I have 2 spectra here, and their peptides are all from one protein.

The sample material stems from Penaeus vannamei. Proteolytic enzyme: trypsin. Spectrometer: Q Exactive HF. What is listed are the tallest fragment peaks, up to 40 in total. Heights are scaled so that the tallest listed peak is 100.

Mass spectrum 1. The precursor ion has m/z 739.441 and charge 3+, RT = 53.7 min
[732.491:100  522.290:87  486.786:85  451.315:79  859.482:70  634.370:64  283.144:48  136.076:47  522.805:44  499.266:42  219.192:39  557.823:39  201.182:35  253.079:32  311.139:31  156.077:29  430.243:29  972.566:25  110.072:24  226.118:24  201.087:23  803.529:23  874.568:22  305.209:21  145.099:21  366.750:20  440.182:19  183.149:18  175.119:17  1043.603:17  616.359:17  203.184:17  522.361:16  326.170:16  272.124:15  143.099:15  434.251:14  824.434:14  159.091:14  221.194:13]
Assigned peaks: 451.315 -> y1, 732.491 -> y4, 366.750 -> y4++, 803.529 -> y5, 874.568 -> y6, 434.251 -> b1, 634.370 -> b3, 859.482 -> b5, 972.566 -> b6, 1043.603 -> b7, 616.359 -> b3-H2O, 272.124 -> int(AAE)
Sequence: [iTRAQ8plex]-ESLPQIAAEVAAPLAK[iTRAQ8plex]
Match confidence: 99%
Other contenders: none

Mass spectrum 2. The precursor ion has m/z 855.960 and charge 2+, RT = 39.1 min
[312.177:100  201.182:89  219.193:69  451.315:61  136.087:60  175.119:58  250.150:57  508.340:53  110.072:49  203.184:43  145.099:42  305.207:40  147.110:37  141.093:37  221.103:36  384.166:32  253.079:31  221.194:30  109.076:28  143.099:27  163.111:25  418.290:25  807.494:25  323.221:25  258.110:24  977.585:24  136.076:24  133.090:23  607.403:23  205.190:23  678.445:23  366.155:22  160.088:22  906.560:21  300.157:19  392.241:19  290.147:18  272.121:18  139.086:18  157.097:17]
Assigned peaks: 451.315 -> y1, 508.340 -> y2, 607.403 -> y3, 678.445 -> y4, 807.494 -> y5, 906.560 -> y6, 977.585 -> y7, 300.157 -> b3, 136.076 -> imm(Y)
Sequence: IGEAEAYAVEAVGK[iTRAQ8plex]
Match confidence: 99%
Other contenders: none

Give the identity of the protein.
Flotillin-2 (C7M84_004155, A0A159YJS1).

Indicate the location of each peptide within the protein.
IGEAEAYAVEAVGK (322-335), ESLPQIAAEVAAPLAK (362-377).

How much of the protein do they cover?
30 of 439 residues covered (7%).